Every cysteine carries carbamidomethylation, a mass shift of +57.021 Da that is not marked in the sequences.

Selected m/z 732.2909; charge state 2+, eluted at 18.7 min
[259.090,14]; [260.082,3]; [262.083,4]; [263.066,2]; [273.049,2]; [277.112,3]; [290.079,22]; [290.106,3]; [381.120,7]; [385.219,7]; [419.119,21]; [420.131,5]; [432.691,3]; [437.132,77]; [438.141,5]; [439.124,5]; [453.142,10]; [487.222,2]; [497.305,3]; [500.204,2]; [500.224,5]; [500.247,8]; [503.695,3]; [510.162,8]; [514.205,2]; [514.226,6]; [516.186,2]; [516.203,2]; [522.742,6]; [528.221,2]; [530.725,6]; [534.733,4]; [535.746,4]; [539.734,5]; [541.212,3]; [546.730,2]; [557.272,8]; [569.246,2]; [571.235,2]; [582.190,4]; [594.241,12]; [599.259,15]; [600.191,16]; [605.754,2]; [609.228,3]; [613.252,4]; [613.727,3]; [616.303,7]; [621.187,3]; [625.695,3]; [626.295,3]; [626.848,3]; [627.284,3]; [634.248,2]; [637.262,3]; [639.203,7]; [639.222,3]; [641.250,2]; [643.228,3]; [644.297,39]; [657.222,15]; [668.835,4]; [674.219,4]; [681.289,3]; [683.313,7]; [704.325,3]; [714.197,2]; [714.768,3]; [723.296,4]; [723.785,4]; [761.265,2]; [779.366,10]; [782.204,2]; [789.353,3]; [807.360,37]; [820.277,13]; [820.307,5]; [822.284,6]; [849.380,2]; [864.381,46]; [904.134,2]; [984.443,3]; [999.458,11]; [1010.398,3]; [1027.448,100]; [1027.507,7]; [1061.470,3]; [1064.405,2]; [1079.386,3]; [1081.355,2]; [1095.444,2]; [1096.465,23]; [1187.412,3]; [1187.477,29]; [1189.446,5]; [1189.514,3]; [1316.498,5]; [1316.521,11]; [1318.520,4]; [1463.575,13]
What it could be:
* RVEDGSYGYCEE [0.99]
Molecular formula: C60H86N16O25S | Precursor error: +0.1 ppm | Protein: RNA polymerase-binding transcription factor DksA (dksA, B8H0C0) | Residues: 95-106 | Precursor neutral mass: 1462.567 Da | Residues whose order the peaks leave open: R1-E3
Identified fragments: 259.090: y2-18; 262.083: int(CE-28); 290.079: int(CE); 381.120: int(GYC); 385.219: b3; 419.119: y3-18; 432.691: b8^2; 437.132: y3; 453.142: int(YCE); 500.247: b4; 510.162: int(GYCE); 514.226: b9^2; 557.272: b5; 582.190: y4-18; 594.241: b10^2; 600.191: y4; 616.303: a6; 626.295: b6-18; 639.203: y5-18; 644.297: b6; 657.222: y5; 723.296: precursor-18^2; 723.785: precursor-17^2; 779.366: a7; 789.353: b7-18; 807.360: b7; 820.277: y6; 864.381: b8; 1027.448: b9; 1187.477: b10; 1316.521: b11; 1463.575: precursor

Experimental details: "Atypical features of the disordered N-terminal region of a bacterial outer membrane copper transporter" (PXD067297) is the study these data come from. This sample is of Caulobacter vibrioides NA1000 origin. The sample: strain: NA1000; medium: PYE. Proteins were subjected to digestion with trypsin. The data come from timsTOF Pro.